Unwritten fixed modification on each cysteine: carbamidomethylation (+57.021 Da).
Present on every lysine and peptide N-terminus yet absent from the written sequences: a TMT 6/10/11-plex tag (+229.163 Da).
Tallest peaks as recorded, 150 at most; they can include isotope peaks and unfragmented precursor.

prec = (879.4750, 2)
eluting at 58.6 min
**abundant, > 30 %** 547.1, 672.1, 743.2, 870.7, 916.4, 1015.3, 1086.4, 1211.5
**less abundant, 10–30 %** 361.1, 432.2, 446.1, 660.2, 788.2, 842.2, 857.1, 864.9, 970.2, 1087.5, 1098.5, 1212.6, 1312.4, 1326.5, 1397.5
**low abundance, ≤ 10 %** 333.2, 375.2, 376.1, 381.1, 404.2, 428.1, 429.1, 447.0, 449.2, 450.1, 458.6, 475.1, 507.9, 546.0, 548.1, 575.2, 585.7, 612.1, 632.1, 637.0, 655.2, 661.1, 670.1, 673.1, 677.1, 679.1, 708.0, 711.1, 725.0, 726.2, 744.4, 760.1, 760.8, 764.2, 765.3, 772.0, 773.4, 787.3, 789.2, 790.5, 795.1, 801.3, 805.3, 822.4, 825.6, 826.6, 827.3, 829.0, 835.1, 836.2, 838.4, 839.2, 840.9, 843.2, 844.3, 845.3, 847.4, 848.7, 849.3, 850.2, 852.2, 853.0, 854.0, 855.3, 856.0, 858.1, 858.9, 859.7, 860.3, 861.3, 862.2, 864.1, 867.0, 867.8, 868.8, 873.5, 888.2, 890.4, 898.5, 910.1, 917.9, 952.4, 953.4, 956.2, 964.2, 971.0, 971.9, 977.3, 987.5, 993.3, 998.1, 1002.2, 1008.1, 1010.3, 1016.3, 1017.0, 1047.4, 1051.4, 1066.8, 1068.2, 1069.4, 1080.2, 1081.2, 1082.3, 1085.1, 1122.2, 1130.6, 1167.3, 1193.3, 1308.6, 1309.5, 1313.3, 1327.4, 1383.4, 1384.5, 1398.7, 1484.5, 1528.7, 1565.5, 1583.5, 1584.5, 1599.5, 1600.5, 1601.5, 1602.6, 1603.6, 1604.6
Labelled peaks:
m/z 375.2: y3
m/z 446.1: y4
m/z 672.1: y6
m/z 743.2: y7
m/z 842.2: y8
m/z 970.2: y9
m/z 1098.5: y10
m/z 1211.5: y11
m/z 1326.5: y12
m/z 1397.5: y13
m/z 361.1: b1
m/z 432.2: b2
m/z 547.1: b3
m/z 660.2: b4
m/z 788.2: b5
m/z 916.4: b6
m/z 1015.3: b7
m/z 1086.4: b8
m/z 1312.4: b10
m/z 1383.4: b11
m/z 1583.5: b13
m/z 726.2: y7-NH3
m/z 952.4: y9-H2O
m/z 953.4: y9-NH3
m/z 1308.6: y12-H2O
m/z 1068.2: b8-H2O
m/z 1565.5: b13-H2O
m/z 404.2: a2
m/z 870.7: parent-H2O^2+
m/z 447.0: y4 13C
m/z 548.1: b3 13C
m/z 661.1: b4 13C
m/z 673.1: y6 13C
m/z 744.4: y7 13C
m/z 789.2: b5 13C
m/z 843.2: y8 13C
m/z 971.0: y9 13C
m/z 1016.3: b7 13C
m/z 1087.5: b8 13C
m/z 1212.6: y11 13C
m/z 1313.3: b10 13C
m/z 1327.4: y12 13C
m/z 1384.5: b11 13C
m/z 1398.7: y13 13C
m/z 1584.5: b13 13C
Candidate: MADLQQVAPEATVR, probability 99%
Modified residues: only the fixed ones | Elemental formula: C72[13C]4H129N20[15N]O24S | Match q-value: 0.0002 | Protein match: Divergent protein kinase domain 1B (Dipk1b, Q99ML4) | Residues: 313-326

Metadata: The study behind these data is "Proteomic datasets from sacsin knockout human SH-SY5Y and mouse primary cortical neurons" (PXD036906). Organism of origin: Mus musculus. Peptides were generated by digestion with trypsin. Fragmented by CID. MS2 resolution: low (0.5 m/z tolerance).